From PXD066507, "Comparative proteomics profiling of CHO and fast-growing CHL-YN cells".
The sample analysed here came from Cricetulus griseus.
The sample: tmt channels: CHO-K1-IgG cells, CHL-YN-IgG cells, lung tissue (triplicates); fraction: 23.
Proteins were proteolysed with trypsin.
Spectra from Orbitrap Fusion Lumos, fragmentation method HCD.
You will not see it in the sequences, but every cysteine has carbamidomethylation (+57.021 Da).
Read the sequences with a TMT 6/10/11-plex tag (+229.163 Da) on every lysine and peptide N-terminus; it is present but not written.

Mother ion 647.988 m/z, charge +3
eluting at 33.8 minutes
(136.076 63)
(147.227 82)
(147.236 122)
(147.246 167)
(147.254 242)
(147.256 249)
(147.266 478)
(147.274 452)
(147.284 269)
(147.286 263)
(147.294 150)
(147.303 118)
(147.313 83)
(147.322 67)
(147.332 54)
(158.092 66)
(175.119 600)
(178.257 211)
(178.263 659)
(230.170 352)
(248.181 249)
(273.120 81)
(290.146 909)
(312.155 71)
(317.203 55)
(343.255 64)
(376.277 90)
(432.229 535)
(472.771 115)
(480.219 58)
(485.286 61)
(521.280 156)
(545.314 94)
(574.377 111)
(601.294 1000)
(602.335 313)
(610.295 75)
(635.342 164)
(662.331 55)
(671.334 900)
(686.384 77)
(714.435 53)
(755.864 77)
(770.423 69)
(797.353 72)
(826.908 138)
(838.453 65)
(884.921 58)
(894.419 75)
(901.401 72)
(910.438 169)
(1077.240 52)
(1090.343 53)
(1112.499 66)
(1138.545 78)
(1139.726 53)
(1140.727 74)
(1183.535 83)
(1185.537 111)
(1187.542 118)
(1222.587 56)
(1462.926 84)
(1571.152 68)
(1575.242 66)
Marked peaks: 175.119 y1 +R, 290.146 y2 +D, 601.294 y5 +PVD, 901.401 y8 +AND, 755.864 y14(2+), 317.203 b1 +S, 432.229 b2 +D, 545.314 b3 +I, 602.335 b4 +G, 770.423 b6 +PA, 521.280 b8(2+) +RD, 671.334 b11(2+) +AND, 826.908 b14(2+) +PVD, 158.092 y1-NH3, 273.120 y2-NH3, 662.331 b11-H2O(2+), 312.155 int(DPV), 230.170 intact tag
Leading candidate: SDIGPARDANDPVDDR (prob. 99%)
Chemical formula: C76[13C]4H129N24[15N]O31; Calculated monoisotopic mass: 1940.9391 Da; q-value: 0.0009; Observed mass: 1940.942 Da; Residues whose order the peaks leave open: P5-A6, R7-D8, A9-D11, P12-D14